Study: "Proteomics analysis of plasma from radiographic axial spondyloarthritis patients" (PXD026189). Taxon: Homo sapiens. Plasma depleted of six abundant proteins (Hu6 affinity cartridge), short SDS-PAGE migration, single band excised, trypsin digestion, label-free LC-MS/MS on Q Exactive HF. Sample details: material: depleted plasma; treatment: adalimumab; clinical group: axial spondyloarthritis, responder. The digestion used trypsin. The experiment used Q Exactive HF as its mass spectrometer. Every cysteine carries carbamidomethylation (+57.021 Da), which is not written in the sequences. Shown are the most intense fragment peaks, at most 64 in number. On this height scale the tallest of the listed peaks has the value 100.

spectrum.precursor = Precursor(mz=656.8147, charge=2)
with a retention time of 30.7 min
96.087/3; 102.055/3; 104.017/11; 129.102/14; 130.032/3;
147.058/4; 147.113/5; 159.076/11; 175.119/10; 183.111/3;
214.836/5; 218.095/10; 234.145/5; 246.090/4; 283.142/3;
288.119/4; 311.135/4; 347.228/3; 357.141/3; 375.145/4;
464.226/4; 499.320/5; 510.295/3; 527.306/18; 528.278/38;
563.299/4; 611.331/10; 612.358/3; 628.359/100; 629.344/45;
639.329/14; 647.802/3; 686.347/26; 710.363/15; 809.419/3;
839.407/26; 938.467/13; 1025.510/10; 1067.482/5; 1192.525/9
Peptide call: none found
Precursor neutral mass: 1311.615 Da